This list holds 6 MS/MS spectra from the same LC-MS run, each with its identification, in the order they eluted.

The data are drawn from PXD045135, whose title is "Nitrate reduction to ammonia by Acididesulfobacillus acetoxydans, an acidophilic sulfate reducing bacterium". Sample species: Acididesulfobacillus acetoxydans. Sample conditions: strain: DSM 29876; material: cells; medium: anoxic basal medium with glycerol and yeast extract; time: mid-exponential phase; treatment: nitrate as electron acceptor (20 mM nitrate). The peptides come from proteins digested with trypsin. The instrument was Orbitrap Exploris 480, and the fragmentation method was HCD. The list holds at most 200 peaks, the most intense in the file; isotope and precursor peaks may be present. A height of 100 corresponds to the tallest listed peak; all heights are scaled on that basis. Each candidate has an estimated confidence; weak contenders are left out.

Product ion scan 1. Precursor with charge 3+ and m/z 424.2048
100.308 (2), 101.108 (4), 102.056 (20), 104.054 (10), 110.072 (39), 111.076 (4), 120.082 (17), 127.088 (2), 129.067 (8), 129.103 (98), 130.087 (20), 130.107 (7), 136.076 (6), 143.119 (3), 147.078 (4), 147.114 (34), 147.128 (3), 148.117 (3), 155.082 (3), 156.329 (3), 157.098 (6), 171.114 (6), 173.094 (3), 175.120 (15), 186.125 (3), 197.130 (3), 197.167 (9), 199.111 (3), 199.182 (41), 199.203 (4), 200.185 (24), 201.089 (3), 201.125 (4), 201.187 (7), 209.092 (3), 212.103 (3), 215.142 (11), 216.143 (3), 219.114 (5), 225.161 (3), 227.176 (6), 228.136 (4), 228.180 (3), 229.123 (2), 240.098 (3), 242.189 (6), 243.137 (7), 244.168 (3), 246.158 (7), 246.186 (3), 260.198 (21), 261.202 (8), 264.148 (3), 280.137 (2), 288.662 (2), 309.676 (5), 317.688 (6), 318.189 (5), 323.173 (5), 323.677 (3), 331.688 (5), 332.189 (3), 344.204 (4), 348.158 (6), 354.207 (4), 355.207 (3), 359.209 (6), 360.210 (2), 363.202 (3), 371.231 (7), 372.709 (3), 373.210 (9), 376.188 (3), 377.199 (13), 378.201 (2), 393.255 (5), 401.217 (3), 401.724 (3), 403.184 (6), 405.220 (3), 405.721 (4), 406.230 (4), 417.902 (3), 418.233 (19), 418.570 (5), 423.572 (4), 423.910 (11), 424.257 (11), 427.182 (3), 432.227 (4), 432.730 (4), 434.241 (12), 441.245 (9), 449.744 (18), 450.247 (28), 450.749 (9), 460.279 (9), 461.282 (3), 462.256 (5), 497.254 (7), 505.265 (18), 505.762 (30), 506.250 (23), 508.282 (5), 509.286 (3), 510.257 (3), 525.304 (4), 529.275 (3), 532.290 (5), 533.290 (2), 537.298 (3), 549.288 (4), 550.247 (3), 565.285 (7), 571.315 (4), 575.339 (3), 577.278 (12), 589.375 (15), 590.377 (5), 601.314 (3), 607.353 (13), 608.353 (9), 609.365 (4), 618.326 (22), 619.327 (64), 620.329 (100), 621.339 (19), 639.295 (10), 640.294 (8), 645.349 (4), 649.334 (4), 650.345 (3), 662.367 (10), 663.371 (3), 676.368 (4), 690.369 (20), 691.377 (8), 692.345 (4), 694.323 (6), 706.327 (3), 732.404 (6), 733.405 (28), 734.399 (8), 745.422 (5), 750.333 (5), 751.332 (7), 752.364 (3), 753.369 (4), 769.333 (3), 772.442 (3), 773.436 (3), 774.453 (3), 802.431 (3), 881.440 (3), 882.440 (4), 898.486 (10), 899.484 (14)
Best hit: KYAAMEAEMAR
Reliability: probable, 90%
Modified residues: none
Matched intensity: 10%
Taxon: Acididesulfobacillus acetoxydans
Marked peaks: y_4 (506.250), Imm-E (102.056), y_1 (175.120), y_3 (377.199), y_5 (577.278), b_4 (434.241), Imm-M (104.054), y_2 (246.158), b_5 (565.285), b_6 (694.323), Imm-Y (136.076), a_1 (101.108), y_6 (706.327), b_3 (363.202), y_5-H2O++ (280.137), y_3 M+1 (378.201)
Likely also present: KIEPGHFAEIK (3+, m/z 423.57): y_1 (147.114), b_2 (242.189), y_2 (260.198), b_3 (371.231), y_4 (460.279), b_5 (525.304), b_6 (662.367), y_8 (898.486)

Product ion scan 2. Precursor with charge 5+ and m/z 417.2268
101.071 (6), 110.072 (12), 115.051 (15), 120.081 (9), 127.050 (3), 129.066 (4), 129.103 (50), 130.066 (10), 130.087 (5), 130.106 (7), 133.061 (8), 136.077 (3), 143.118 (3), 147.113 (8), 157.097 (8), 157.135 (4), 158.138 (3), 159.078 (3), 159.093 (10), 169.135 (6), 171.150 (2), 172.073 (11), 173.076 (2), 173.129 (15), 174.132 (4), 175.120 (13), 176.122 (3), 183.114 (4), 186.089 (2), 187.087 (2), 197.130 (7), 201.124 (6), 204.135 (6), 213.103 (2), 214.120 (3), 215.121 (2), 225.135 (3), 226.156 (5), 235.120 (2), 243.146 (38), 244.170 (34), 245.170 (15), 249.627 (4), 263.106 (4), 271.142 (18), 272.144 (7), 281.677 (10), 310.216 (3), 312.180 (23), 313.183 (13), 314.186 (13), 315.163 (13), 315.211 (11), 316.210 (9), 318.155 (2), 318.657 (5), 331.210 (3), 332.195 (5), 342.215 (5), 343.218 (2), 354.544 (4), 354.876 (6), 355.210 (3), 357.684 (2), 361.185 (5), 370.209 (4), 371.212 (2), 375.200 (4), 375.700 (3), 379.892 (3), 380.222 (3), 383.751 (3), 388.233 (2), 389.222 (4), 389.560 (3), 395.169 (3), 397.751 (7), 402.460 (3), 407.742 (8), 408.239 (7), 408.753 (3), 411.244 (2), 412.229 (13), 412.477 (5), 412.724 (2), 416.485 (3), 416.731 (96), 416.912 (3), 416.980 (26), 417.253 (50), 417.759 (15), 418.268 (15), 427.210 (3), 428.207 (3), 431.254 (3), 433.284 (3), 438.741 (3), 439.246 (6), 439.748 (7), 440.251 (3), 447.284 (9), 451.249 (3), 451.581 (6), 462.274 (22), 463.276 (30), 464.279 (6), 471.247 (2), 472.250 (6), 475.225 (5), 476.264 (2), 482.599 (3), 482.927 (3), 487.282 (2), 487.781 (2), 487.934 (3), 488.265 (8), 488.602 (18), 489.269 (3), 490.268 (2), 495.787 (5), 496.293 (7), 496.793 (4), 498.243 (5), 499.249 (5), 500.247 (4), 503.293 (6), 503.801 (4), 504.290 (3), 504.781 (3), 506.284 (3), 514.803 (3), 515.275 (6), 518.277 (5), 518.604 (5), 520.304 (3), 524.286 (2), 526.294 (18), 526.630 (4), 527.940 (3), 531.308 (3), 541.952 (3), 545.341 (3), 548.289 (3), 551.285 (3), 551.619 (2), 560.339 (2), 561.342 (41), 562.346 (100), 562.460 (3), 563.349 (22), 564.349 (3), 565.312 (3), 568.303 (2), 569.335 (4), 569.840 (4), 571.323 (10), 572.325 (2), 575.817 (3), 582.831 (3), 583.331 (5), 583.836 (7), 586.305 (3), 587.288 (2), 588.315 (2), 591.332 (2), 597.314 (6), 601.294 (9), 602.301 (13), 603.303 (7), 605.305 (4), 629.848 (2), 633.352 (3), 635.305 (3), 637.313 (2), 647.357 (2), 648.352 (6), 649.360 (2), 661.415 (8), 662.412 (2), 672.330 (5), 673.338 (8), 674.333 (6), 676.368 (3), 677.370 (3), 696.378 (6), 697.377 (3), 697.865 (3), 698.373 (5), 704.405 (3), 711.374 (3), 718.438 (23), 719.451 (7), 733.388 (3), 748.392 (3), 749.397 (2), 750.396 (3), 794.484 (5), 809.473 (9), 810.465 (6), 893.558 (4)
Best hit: GAEHPHLAQKPEVWAVQGK
Reliability: probable, 90%
Modified residues: none
Matched intensity: 10%
Taxon: Acididesulfobacillus acetoxydans
Marked peaks: y_1-H2O (129.103), y_3-H2O (314.186), Imm-H (110.072), y_10++ (571.323), Imm-W (159.093), y_1 (147.113), y_1-H2O M+1 (130.106), a_2 (101.071), y_2 (204.135), y_3 (332.195), y_1-NH3 (130.087), b_2 (129.066), b_15+++ (551.285), b_4 (395.169), b_13++ (697.865), b_15+++ M+1 (551.619)
Likely also present: SLREDALKLHADHR (4+, m/z 415.98): y_1 (175.120), b_2 (201.124), y_2 (312.180), y_4 (498.243), b_5 (601.294), y_5 (635.305), b_6 (672.330), y_6 (748.392)

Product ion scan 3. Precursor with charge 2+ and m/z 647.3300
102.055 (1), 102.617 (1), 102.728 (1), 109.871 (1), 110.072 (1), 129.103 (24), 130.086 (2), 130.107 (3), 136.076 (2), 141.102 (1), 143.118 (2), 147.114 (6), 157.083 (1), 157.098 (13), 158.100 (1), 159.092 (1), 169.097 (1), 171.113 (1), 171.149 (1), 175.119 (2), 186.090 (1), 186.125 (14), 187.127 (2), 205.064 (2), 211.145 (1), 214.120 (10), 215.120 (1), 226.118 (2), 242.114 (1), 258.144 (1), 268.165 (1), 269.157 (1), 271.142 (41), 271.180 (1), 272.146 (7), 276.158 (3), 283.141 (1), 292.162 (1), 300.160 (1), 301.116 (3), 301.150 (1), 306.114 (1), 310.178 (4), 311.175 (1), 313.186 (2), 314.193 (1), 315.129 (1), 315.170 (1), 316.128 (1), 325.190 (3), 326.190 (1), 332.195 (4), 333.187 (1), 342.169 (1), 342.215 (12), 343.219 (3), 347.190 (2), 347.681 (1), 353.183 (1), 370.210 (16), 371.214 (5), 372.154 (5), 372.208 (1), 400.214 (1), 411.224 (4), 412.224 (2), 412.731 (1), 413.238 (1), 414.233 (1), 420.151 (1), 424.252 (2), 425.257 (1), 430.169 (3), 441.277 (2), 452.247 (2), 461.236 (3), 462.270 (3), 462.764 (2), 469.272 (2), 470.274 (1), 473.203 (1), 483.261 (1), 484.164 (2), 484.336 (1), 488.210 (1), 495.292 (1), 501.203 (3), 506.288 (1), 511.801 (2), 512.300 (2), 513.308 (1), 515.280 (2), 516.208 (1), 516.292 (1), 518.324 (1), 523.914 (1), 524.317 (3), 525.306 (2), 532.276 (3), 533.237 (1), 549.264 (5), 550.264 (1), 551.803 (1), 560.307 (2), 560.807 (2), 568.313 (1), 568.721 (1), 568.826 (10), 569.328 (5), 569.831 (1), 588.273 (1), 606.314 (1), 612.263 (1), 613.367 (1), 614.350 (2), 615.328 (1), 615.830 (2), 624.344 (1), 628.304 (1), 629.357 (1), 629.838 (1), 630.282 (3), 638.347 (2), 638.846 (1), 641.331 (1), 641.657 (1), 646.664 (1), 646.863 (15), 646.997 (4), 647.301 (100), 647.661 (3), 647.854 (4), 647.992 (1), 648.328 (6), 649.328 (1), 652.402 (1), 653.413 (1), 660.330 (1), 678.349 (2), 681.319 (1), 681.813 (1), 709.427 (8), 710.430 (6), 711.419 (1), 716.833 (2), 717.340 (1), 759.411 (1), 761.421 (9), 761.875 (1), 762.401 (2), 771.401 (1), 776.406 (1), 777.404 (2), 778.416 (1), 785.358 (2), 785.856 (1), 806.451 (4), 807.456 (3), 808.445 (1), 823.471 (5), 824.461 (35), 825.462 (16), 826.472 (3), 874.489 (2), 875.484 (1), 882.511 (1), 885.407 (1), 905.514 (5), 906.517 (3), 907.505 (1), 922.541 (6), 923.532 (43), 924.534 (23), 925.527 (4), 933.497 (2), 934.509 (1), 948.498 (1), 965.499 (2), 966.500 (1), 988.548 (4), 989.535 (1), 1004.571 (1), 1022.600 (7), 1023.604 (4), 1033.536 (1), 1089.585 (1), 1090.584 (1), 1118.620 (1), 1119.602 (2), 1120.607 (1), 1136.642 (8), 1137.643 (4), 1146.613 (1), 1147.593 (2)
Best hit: M[+15.9949]GTNILVSEGTR
Reliability: probable, 90%
Modified residues: oxidation on M1
Matched intensity: 5%
Taxon: Acididesulfobacillus acetoxydans
Marked peaks: y_7 (761.421), y_5 (549.264), y_9 (988.548), y_8 (874.489), b_2 (205.064), y_1 (175.119), precursor-CH4SO++ M+1 (615.830), y_3 (333.187), b_5 (533.237), precursor-CH4SO++ (615.328), y_10 (1089.585), y_7-H2O++ (372.208), y_5 M+1 (550.264), y_11 (1146.613), y_10 M+1 (1090.584), b_3 (306.114), b_5-NH3 (516.208), b_6-H2O (628.304), b_4 (420.151), Imm-E (102.055), b_3-CH4SO (242.114)
Likely also present: GVNVVNGKLTYK (2+, m/z 646.37): y_1 (147.114), b_2 (157.098), b_3 (271.142), y_2 (310.178), b_4 (370.210), y_3 (411.224), b_5 (469.272), y_5 (652.402), y_6 (709.427), y_7 (823.471)

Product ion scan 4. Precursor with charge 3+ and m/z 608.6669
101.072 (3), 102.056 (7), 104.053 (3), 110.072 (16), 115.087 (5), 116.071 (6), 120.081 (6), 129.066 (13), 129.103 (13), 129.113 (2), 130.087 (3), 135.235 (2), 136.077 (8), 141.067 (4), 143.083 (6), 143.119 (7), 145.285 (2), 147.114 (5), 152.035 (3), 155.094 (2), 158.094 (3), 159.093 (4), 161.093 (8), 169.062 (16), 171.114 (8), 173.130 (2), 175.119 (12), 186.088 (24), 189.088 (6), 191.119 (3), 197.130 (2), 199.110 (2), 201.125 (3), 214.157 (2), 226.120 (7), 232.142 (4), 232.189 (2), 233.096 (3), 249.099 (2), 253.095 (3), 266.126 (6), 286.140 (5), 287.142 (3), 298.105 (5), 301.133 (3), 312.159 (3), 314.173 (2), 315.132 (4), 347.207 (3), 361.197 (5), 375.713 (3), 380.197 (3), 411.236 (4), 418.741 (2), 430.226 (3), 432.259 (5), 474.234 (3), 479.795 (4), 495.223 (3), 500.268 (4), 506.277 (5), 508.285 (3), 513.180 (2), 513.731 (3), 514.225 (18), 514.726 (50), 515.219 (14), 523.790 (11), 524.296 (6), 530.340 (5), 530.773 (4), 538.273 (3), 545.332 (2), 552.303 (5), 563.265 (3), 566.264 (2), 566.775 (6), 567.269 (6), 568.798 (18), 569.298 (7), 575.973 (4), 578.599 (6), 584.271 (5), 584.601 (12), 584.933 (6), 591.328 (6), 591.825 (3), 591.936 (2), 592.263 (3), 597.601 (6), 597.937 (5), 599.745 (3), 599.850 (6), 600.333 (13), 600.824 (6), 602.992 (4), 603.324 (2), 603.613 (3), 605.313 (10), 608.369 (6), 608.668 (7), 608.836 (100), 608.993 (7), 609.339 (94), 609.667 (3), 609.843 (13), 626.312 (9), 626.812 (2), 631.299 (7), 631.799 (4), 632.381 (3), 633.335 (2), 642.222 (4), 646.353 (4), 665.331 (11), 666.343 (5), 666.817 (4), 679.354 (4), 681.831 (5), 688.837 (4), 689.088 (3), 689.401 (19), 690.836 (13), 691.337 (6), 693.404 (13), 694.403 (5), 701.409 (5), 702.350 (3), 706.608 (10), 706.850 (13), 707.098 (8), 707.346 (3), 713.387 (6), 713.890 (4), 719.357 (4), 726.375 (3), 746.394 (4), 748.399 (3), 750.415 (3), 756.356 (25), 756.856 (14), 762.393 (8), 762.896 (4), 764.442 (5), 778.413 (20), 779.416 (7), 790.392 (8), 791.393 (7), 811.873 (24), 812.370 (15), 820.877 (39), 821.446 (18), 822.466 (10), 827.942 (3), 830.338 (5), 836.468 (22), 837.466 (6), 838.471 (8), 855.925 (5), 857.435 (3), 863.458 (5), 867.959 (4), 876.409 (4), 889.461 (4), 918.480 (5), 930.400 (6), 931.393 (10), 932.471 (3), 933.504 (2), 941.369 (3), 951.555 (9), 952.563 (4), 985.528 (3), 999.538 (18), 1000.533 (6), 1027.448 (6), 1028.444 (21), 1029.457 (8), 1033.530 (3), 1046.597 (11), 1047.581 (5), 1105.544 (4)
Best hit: VADLHEIPQGAYNIRK
Reliability: secure, 99%
Modified residues: none
Matched intensity: 14%
Taxon: Acididesulfobacillus acetoxydans
Marked peaks: b_7 (778.413), Imm-H (110.072), y_5 (693.404), y_1-H2O (129.103), y_9++ (523.790), b_6 (665.331), Imm-Y (136.077), b_2 (171.114), b_7 M+1 (779.416), Imm-E (102.056), precursor+++ (608.668), a_2 (143.119), y_9++ M+1 (524.296), y_12++ (713.387), y_6 (764.442), y_5 M+1 (694.403), y_1 (147.114), b_3 (286.140), y_4 (530.340), precursor-NH3+++ (602.992), y_12++ M+1 (713.890), y_7++ (411.236), b_10++ (530.773), y_5++ (347.207), Imm-Q (101.072), b_9-H2O (985.528), y_1-NH3 (130.087), a_7 (750.415), precursor-NH3+++ M+1 (603.324), Imm-R (129.113)

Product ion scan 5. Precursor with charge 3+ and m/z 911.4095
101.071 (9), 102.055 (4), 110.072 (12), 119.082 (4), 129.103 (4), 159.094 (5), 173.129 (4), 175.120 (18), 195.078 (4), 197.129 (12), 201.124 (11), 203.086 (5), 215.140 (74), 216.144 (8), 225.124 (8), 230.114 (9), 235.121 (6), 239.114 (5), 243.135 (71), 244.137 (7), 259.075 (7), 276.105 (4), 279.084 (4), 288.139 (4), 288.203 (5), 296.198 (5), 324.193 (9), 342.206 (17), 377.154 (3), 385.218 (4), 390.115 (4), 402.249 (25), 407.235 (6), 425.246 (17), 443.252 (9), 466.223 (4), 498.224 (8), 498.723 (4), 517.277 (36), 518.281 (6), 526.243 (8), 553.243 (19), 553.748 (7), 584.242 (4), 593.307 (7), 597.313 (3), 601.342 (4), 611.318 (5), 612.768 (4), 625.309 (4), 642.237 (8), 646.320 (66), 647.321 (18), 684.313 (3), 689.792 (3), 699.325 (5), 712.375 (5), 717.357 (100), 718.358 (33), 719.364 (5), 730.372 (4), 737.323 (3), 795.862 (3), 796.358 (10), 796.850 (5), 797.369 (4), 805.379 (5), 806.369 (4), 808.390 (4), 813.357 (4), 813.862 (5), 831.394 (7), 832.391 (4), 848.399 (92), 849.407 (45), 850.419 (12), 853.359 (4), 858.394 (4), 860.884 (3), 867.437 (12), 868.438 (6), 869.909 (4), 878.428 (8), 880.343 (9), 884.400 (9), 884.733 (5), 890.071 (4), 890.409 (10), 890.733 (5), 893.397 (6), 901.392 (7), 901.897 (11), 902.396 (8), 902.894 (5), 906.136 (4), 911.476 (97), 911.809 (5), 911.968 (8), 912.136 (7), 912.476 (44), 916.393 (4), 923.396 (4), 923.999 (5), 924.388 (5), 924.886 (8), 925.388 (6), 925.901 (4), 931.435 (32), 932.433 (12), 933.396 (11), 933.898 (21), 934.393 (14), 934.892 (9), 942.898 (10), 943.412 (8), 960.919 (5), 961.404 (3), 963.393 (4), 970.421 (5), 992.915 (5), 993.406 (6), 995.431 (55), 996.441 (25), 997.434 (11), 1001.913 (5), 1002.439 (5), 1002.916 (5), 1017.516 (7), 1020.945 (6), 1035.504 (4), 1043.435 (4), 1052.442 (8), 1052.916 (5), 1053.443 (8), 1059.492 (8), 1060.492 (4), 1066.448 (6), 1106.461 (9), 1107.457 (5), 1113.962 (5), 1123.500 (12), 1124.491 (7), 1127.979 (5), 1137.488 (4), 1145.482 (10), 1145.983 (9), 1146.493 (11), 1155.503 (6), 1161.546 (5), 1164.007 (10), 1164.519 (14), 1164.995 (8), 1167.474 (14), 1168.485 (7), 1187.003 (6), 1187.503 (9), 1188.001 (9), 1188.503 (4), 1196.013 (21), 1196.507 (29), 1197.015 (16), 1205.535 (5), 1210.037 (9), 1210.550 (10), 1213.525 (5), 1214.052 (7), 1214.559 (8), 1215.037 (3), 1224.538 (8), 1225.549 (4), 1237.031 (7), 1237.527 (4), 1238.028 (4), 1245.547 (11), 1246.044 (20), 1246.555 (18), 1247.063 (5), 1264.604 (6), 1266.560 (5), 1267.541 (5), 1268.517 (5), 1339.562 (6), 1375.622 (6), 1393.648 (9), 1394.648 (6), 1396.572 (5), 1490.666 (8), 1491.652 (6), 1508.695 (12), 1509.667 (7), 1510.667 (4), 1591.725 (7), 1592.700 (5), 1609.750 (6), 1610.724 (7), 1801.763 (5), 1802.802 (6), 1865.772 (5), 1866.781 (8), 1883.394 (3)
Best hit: ELVTWTHPANDEDTQM[+15.9949]MAEDNLR
Reliability: secure, 98%
Modified residues: oxidation on M16
Matched intensity: 71%
Taxon: Acididesulfobacillus acetoxydans
Marked peaks: y_6 (717.357), y_7 (848.399), a_2 (215.140), b_2 (243.135), y_5 (646.320), y_8 (995.431), y_7 M+1 (849.407), y_4 (517.277), y_6 M+1 (718.358), y_8-CH4SO (931.435), y_20++ M+1 (1196.507), y_3 (402.249), y_8 M+1 (996.441), y_20++ (1196.013), b_16-H2O++ (933.898), y_21++ M+1 (1246.044), y_9-H2O++ (553.243), y_1 (175.120), y_5 M+1 (647.321), y_21++ M+2 (1246.555), b_3 (342.206), b_4-H2O (425.246), y_20++ M+2 (1197.015), b_16-H2O++ M+1 (934.393), y_20-CH4SO++ M+1 (1164.519), y_9 (1123.500), y_8-CH4SO M+1 (932.433), b_13 (1508.695), Imm-H (110.072), b_7 (867.437), y_19++ M+2 (1146.493), y_21++ (1245.547), y_16-CH4SO++ M+1 (901.897), int VT (201.124), y_16++ (933.396), y_20-CH4SO++ (1164.007), y_19++ (1145.482), b_14-H2O++ (796.358), precursor-CH4SO+++ M+1 (890.409), b_16++ (942.898), b_12 (1393.648), Imm-Q (101.071), b_4 (443.252), y_20-H2O++ M+2 (1188.001), y_9-NH3 (1106.461), y_20-H2O++ M+1 (1187.503), y_19++ M+1 (1145.983), b_16-H2O++ M+2 (934.892), b_3-H2O (324.193), int TQ (230.114), b_2-H2O (225.124), y_16-NH3++ (924.886), y_8++ (498.224), int PANDED (642.237), y_9-CH4SO (1059.492), a_2 M+1 (216.144), int TWTH (526.243), b_16-H2O (1866.781), b_13-H2O (1490.666), y_16-CH4SO++ M+2 (902.396), y_10 (1224.538), y_18++ (1052.442), y_21-NH3++ (1237.031), b_2 M+1 (244.137), y_9-H2O++ M+1 (553.748), y_16-CH4SO++ (901.392), b_9-H2O (1017.516), b_14-H2O (1591.725), y_11 (1339.562), b_11 (1264.604), y_20-H2O++ (1187.003), y_16-NH3++ M+1 (925.388), y_4 M+1 (518.281), int HP (235.121), b_12 M+1 (1394.648), b_7 M+1 (868.438), b_12-H2O (1375.622), y_6 M+2 (719.364), b_5-H2O (611.318), int TH (239.114), y_17++ (1001.913), int MA (203.086), b_6-H2O (712.375), b_14-NH3 (1592.700), y_16 (1865.772), y_9-NH3 M+1 (1107.457), y_16-H2O++ (924.388), b_14++ (805.379), y_17-H2O++ (992.915), y_16-CH4SO++ M+3 (902.894), y_21++ M+3 (1247.063), y_2 (288.203), Imm-W (159.094), y_3-NH3 (385.218), int VT-CO (173.129), y_21-NH3++ M+1 (1237.527), y_18-H2O++ (1043.435), y_8++ M+1 (498.723), y_20-H2O++ M+3 (1188.503), y_10++ (612.768), y_8-CH4SO++ (466.223), precursor-CH4SO+++ (890.071), y_10 M+1 (1225.549), int TW (288.139), y_21-NH3++ M+2 (1238.028), int M[+15.9949]M (279.084), b_6 (730.372), int QM[+15.9949] (276.105), y_9-CH4SO M+1 (1060.492), a_1 (102.055), int TQM[+15.9949] (377.154), b_15-NH3++ (860.884)

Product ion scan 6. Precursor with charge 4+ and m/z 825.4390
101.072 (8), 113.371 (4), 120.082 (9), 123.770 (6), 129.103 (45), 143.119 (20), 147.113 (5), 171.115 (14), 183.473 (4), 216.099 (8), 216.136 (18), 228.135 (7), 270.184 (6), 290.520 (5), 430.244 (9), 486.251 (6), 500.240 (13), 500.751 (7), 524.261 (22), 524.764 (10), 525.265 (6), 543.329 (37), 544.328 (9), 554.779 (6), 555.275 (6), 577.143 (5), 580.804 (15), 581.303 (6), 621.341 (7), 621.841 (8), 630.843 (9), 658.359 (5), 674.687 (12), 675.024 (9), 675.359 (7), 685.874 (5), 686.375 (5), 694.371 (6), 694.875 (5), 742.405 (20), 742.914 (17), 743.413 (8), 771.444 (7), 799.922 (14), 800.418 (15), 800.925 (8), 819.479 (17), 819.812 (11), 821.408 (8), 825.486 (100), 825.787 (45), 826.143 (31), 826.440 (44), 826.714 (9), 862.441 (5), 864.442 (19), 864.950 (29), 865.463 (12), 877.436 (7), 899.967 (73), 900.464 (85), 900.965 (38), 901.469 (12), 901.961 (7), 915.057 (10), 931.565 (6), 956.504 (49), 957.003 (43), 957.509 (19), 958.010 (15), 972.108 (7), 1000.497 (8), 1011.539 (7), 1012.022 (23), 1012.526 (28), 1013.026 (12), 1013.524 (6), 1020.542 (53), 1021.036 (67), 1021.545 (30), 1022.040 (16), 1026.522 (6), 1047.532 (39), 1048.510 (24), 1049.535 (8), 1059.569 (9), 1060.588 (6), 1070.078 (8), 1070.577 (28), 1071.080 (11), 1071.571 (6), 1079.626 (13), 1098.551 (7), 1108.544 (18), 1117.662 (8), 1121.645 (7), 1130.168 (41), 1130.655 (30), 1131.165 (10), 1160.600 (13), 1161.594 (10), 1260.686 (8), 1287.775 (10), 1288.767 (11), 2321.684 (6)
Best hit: AVVDKSNFADLVQLAEDLEARGWLDLPASR
Reliability: secure, 99%
Modified residues: none
Matched intensity: 57%
Taxon: Acididesulfobacillus acetoxydans
Marked peaks: y_16++ M+1 (900.464), y_16++ (899.967), y_18++ M+1 (1021.036), y_18++ (1020.542), y_17++ (956.504), y_17++ M+1 (957.003), b_10 (1047.532), y_16++ M+2 (900.965), y_5 (543.329), y_18++ M+2 (1021.545), y_15++ M+1 (864.950), y_18-NH3++ M+1 (1012.526), y_18-NH3++ (1012.022), b_10++ (524.261), y_13++ (742.405), a_2 (143.119), y_15++ (864.442), y_17++ M+2 (957.509), int KS (216.136), y_18++ M+3 (1022.040), y_17++ M+3 (958.010), y_14++ M+1 (800.418), b_11++ (580.804), b_2 (171.115), y_14++ (799.922), b_11 (1160.600), y_18-NH3++ M+2 (1013.026), y_16++ M+3 (901.469), b_10++ M+1 (524.764), b_11 M+1 (1161.594), y_5 M+1 (544.328), y_4 (430.244), Imm-F (120.082), Imm-Q (101.072), y_14++ M+2 (800.925), y_19++ (1070.078), y_11++ M+1 (621.841), y_18-H2O++ (1011.539), y_7 (771.444), int VQ (228.135), y_11++ (621.341), b_10++ M+2 (525.265), b_13++ (694.371), b_11++ M+1 (581.303), b_3 (270.184), y_18-NH3++ M+3 (1013.524), y_12++ M+1 (686.375), y_23+++ (862.441), y_6 (658.359), b_13++ M+1 (694.875), y_12++ (685.874)